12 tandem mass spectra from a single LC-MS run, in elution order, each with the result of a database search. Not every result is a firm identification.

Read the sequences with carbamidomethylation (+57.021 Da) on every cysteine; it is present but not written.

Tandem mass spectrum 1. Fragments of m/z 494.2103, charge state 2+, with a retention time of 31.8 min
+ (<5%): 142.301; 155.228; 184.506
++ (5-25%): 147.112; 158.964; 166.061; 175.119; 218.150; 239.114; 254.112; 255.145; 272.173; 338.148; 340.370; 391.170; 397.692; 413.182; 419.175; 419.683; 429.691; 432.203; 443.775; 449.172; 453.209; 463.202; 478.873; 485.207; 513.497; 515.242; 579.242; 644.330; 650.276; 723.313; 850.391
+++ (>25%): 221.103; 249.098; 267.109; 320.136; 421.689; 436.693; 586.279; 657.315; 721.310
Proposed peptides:
1) EHAAM(ox)CPR - 0.99
Elemental formula: C38H62N14O13S2
Share of listed intensity explained: 62%
Fragment annotation: 175.119 [y1], 272.173 [y2], 432.203 [y3], 579.242 [y4], 650.276 [y5], 721.310 [y6], 429.691 [y7++], 267.109 [b2], 338.148 [b3], 255.145 [y2-NH3], 515.242 [y4-CH4SO], 586.279 [y5-CH4SO], 657.315 [y6-CH4SO], 397.692 [y7-CH4SO++], 249.098 [b2-H2O], 320.136 [b3-H2O], 391.170 [b4-H2O], 239.114 [a2], 485.207 [p-H2O++]

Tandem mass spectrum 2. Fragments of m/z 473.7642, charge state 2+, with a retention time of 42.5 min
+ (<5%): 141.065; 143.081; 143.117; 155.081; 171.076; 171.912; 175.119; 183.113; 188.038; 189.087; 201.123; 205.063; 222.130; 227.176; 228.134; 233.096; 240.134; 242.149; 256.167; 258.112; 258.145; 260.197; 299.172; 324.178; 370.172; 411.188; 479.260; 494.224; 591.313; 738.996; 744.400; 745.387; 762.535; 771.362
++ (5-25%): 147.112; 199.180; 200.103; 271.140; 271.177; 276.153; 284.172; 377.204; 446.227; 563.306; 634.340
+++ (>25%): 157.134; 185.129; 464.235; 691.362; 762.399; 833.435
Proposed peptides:
1) LAAGAVSTEK - 0.70
2) IAAGAVSTEK - 0.25
Mass alone cannot separate the I and L versions.
Fragment annotation, taking the likeliest candidate: 147.112 [y1], 276.153 [y2], 377.204 [y3], 464.235 [y4], 563.306 [y5], 634.340 [y6], 691.362 [y7], 762.399 [y8], 833.435 [y9], 185.129 [b2], 256.167 [b3], 258.145 [y2-H2O], 446.227 [y4-H2O], 157.134 [a2], 143.081 [int AA], 171.076 [int ST-H2O], 189.087 [int ST], 200.103 [int AAG], 228.134 [int GAV], 271.140 [int AAGA], 299.172 [int AGAV]

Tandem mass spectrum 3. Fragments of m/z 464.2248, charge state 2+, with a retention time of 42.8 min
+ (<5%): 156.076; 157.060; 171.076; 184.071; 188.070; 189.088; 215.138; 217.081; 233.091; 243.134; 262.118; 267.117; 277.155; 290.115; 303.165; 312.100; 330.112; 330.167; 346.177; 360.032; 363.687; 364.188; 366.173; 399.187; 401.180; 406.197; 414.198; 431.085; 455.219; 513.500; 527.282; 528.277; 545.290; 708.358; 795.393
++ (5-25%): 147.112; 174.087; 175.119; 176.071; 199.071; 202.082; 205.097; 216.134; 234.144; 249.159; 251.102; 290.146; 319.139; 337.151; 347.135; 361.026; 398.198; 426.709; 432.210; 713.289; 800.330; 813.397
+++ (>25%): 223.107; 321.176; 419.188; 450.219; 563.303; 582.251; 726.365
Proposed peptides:
1) GGSYLESSK - 0.99
Elemental formula: C39H62N10O16
Share of listed intensity explained: 66%
Fragment annotation: 147.112 [y1], 234.144 [y2], 321.176 [y3], 450.219 [y4], 563.303 [y5], 726.365 [y6], 363.687 [y6++], 813.397 [y7], 202.082 [b3], 216.134 [y2-H2O], 303.165 [y3-H2O], 432.210 [y4-H2O], 545.290 [y5-H2O], 708.358 [y6-H2O], 795.393 [y7-H2O], 398.198 [y7-H2O++], 426.709 [y8-H2O++], 184.071 [b3-H2O], 347.135 [b4-H2O], 174.087 [a3], 455.219 [p-H2O++], 189.088 [int ES-CO], 199.071 [int ES-H2O], 215.138 [int LE-CO], 217.081 [int ES], 223.107 [int SY-CO], 233.091 [int SY-H2O], 243.134 [int LE], 249.159 [int YL-CO], 251.102 [int SY], 277.155 [int YL], 330.167 [int LES], 346.177 [int SYL-H2O], 364.188 [int SYL], 406.197 [int YLE]

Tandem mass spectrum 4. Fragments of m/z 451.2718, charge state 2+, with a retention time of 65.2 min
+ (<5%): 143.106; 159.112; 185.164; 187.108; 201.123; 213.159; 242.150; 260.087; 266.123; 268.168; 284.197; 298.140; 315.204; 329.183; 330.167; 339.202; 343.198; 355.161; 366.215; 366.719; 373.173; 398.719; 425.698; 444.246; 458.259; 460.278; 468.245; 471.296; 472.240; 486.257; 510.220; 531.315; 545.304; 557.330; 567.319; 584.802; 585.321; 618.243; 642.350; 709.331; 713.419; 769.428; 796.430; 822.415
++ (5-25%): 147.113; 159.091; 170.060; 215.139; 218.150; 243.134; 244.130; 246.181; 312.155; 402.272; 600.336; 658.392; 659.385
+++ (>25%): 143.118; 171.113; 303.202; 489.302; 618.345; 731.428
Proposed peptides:
1) AVLESVGVK - 0.99
Elemental formula: C40H72N10O13
Share of listed intensity explained: 78%
Fragment annotation: 147.113 [y1], 246.181 [y2], 303.202 [y3], 402.272 [y4], 489.302 [y5], 618.345 [y6], 731.428 [y7], 366.215 [y7++], 171.113 [b2], 284.197 [b3], 471.296 [y5-H2O], 600.336 [y6-H2O], 713.419 [y7-H2O], 143.118 [a2], 159.112 [int SV-CO], 185.164 [int VL-CO], 187.108 [int SV], 213.159 [int VL], 215.139 [int LE-CO], 243.134 [int LE], 244.130 [int SVG], 312.155 [int LES-H2O], 330.167 [int LES], 343.198 [int SVGV], 373.173 [int ESVG]

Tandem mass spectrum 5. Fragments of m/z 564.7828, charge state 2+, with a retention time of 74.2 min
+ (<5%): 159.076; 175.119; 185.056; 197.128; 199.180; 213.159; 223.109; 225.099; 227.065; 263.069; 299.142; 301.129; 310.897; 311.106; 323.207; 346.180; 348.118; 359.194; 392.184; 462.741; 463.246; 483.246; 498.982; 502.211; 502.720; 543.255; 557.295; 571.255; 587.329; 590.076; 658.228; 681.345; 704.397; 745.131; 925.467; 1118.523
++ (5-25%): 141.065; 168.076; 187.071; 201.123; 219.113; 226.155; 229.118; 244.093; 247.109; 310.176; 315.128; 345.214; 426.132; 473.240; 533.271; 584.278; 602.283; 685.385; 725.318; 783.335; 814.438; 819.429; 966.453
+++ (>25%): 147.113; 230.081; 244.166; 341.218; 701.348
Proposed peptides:
1) ADQIVEYYK - 0.99
Elemental formula: C52H77N11O17
Share of listed intensity explained: 27%
Fragment annotation: 147.113 [y1], 310.176 [y2], 473.240 [y3], 602.283 [y4], 701.348 [y5], 814.438 [y6], 187.071 [b2], 315.128 [b3], 584.278 [y4-H2O], 925.467 [y7-NH3], 462.741 [y7-H2O++], 159.076 [a2], 392.184 [int VEY], 463.246 [y7-H2O++ iso1]
Apparently also in the isolation window: YM(ox)DYSLPPK (2+), giving 244.166 [y2], 311.106 [b2], 341.218 [y3], 426.132 [b3], 704.397 [y6], 819.429 [y7]

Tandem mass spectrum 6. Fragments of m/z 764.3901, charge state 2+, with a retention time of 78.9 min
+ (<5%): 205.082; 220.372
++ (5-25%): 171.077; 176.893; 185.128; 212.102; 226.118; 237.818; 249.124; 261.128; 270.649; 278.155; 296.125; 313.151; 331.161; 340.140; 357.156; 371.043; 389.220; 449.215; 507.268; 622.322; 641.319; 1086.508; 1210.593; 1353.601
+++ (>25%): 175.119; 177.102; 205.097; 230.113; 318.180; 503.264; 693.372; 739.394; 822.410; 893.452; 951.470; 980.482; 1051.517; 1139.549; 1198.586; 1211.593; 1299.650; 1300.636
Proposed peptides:
1) GFLASTPDVHPQMK - 0.90
Elemental formula: C68H106N18O20S
Share of listed intensity explained: 40%
Fragment annotation: 278.155 [y2], 503.264 [y4], 739.394 [y6], 951.470 [y8], 1139.549 [y10], 1210.593 [y11], 205.097 [b2], 318.180 [b3], 389.220 [b4], 261.128 [y2-NH3], 177.102 [a2], 449.215 [int PDVH]

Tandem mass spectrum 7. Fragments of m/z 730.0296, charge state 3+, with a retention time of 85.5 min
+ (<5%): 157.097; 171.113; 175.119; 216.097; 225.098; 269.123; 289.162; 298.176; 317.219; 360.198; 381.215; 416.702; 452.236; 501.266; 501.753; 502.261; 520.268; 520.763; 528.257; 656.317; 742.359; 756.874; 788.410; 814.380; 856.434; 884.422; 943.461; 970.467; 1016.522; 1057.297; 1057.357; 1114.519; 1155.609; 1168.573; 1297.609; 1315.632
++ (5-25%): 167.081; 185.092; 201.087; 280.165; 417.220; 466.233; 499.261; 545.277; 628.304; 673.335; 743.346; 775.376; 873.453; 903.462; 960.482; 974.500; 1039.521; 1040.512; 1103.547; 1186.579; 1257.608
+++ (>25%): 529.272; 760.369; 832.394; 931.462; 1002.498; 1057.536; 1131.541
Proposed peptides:
1) NRIDEFGVAEPSISQQGANR - 0.99
Elemental formula: C91H146N30O33
Share of listed intensity explained: 95%
Fragment annotation: 175.119 [y1], 289.162 [y2], 360.198 [y3], 417.220 [y4], 545.277 [y5], 673.335 [y6], 760.369 [y7], 873.453 [y8], 960.482 [y9], 1057.536 [y10], 529.272 [y10++], 1186.579 [y11], 1257.608 [y12], 499.261 [b4], 628.304 [b5], 775.376 [b6], 832.394 [b7], 416.702 [b7++], 931.462 [b8], 466.233 [b8++], 1002.498 [b9], 501.753 [b9++], 1131.541 [b10], 1315.632 [b12], 528.257 [y5-NH3], 742.359 [y7-H2O], 743.346 [y7-NH3], 943.461 [y9-NH3], 1039.521 [y10-H2O], 1040.512 [y10-NH3], 520.268 [y10-H2O++], 520.763 [y10-NH3++], 1168.573 [y11-H2O], 814.380 [b7-H2O], 1114.519 [b10-NH3], 1297.609 [b12-H2O], 903.462 [a8], 974.500 [a9], 1103.547 [a10], 157.097 [int GV], 167.081 [int PS-H2O], 171.113 [int VA], 185.092 [int PS], 201.087 [int AE], 216.097 [int SQ], 280.165 [int PSI-H2O], 298.176 [int PSI]

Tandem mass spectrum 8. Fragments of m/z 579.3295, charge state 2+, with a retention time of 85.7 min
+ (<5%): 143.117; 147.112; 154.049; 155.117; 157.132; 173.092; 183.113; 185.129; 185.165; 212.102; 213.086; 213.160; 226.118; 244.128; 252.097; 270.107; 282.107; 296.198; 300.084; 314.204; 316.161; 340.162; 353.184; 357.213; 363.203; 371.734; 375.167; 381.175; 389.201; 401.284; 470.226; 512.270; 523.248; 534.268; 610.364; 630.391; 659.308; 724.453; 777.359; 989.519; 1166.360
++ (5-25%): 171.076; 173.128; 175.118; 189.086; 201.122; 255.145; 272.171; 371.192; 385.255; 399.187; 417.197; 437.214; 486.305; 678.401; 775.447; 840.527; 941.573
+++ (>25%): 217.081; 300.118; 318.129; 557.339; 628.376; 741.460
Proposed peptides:
1) SETVIAATLPR - 0.99
Elemental formula: C50H88N14O17
Share of listed intensity explained: 84%
Fragment annotation: 175.118 [y1], 272.171 [y2], 385.255 [y3], 486.305 [y4], 557.339 [y5], 628.376 [y6], 741.460 [y7], 840.527 [y8], 941.573 [y9], 217.081 [b2], 318.129 [b3], 417.197 [b4], 255.145 [y2-NH3], 610.364 [y6-H2O], 300.118 [b3-H2O], 399.187 [b4-H2O], 512.270 [b5-H2O], 189.086 [a2], 389.201 [a4], 157.132 [int IA-CO], 173.092 [int AT], 173.128 [int TV-CO], 183.113 [int TV-H2O], 185.129 [int IA], 185.165 [int VI-CO], 201.122 [int TV], 213.160 [int VI], 226.118 [int AAT-H2O], 244.128 [int AAT], 357.213 [int IAAT]

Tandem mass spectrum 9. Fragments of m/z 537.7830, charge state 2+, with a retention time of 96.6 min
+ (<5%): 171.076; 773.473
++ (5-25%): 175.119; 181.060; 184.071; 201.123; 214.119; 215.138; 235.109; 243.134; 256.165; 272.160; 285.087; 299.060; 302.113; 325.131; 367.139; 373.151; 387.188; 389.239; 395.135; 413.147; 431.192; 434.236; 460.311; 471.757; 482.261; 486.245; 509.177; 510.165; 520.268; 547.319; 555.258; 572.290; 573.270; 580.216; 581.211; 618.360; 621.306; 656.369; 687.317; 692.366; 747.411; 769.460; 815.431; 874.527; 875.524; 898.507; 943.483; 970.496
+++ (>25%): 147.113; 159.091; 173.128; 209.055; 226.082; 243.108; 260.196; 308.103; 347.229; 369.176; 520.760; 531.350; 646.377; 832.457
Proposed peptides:
1) NQWDAISLK - 0.99
Elemental formula: C48H75N13O15
Share of listed intensity explained: 59%
Fragment annotation: 147.113 [y1], 260.196 [y2], 347.229 [y3], 460.311 [y4], 531.350 [y5], 646.377 [y6], 832.457 [y7], 243.108 [b2], 815.431 [y7-NH3], 943.483 [y8-NH3], 471.757 [y8-H2O++], 226.082 [b2-NH3], 173.128 [int IS-CO], 201.123 [int IS], 272.160 [int AIS], 302.113 [int WD], 373.151 [int WDA], 387.188 [int DAIS], 159.091 [W immonium]

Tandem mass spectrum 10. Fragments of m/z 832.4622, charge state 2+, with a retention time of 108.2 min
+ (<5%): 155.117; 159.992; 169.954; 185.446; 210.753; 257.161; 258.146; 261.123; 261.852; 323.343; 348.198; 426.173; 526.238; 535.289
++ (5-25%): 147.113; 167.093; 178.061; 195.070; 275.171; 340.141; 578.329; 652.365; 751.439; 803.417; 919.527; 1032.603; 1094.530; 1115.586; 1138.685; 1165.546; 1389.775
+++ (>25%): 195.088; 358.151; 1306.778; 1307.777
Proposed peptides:
1) GHYPAPLQALEVIQK - 0.90
Elemental formula: C77H122N20O21
Share of listed intensity explained: 75%
Fragment annotation: 147.113 [y1], 275.171 [y2], 1138.685 [y10], 1306.778 [y12], 195.088 [b2], 358.151 [b3], 526.238 [b5], 257.161 [y2-H2O], 258.146 [y2-NH3], 340.141 [b3-H2O], 167.093 [a2], 261.123 [int YP], 578.329 [int PAPLQA], 652.365 [int PLQALE], 1307.777 [y12 iso1]

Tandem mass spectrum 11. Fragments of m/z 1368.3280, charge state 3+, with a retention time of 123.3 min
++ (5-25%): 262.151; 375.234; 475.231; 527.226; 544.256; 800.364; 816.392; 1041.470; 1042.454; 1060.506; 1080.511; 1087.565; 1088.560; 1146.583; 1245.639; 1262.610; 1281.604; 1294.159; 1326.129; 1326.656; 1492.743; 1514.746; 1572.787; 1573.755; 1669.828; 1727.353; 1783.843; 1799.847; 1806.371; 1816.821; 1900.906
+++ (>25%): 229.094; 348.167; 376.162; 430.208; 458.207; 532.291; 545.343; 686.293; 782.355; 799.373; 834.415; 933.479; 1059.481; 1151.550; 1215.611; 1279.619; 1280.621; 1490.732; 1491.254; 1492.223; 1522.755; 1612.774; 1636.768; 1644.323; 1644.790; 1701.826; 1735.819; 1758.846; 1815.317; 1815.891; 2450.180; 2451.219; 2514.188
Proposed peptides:
1) GGNFVNNLGGEPPTVHPITSTDVYGSNVQAM(ox)VCEGLLSR - 0.90
Elemental formula: C175H276N50O60S2
Share of listed intensity explained: 57%
Fragment annotation: 262.151 [y2], 375.234 [y3], 545.343 [y5], 834.415 [y7], 933.479 [y8], 1080.511 [y9], 1151.550 [y10], 1279.619 [y11], 1492.743 [y13], 1636.768 [y15], 1799.847 [y16], 1522.755 [y28++], 229.094 [b3], 376.162 [b4], 475.231 [b5], 816.392 [b8], 1059.481 [b11], 1262.610 [b25++], 1087.565 [y10-CH4SO], 1215.611 [y11-CH4SO], 1572.787 [y15-CH4SO], 1806.371 [y34-NH3++], 458.207 [b5-NH3], 686.293 [b7-NH3], 799.373 [b8-NH3], 1041.470 [b11-H2O], 1042.454 [b11-NH3], 1573.755 [b16-NH3], 1669.828 [b17-H2O], 1783.843 [b18-NH3], 2450.180 [b24-NH3], 348.167 [a4], 532.291 [int PPTVH], 1088.560 [y10-CH4SO iso1], 1280.621 [y11 iso1]

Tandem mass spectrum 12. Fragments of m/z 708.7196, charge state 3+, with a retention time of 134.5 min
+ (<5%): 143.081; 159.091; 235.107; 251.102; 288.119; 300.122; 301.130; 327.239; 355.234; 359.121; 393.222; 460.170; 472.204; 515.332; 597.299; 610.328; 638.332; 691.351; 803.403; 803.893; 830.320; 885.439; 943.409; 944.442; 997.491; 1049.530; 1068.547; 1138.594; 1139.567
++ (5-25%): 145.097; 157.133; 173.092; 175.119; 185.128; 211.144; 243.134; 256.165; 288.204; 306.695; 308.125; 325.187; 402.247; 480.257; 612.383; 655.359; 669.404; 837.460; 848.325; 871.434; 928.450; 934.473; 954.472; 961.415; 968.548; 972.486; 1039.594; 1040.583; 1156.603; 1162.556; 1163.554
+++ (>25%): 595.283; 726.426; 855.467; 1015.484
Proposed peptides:
1) AALVNWTESLALEGGPLNIR - 0.99
Elemental formula: C95H154N26O29
Share of listed intensity explained: 64%
Fragment annotation: 175.119 [y1], 288.204 [y2], 402.247 [y3], 515.332 [y4], 612.383 [y5], 306.695 [y5++], 669.404 [y6], 726.426 [y7], 855.467 [y8], 968.548 [y9], 1039.594 [y10], 143.081 [b2], 256.165 [b3], 355.234 [b4], 655.359 [b6], 885.439 [b8], 972.486 [b9], 1156.603 [b11], 837.460 [y8-H2O], 638.332 [b6-NH3], 954.472 [b9-H2O], 1068.547 [b10-NH3], 1138.594 [b11-H2O], 1139.567 [b11-NH3], 327.239 [a4], 157.133 [int AL-CO], 185.128 [int AL], 211.144 [int PL], 243.134 [int LE], 301.130 [int NW], 325.187 [int PLN], 159.091 [W immonium]

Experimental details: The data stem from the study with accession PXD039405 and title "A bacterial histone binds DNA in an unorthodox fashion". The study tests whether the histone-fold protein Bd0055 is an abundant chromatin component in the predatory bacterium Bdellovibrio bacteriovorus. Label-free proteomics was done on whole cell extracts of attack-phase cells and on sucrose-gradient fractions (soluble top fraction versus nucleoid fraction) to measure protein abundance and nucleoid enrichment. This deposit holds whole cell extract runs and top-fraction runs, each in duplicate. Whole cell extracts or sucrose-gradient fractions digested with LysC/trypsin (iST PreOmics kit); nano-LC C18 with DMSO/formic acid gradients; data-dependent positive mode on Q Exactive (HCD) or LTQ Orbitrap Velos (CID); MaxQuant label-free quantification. Recorded for this sample: organism: Bdellovibrio bacteriovorus; material: cells; extract: whole cell extract; method: Q Exactive, HCD, 120 min gradient. Proteolytic enzyme: trypsin. The fragmentation method was HCD.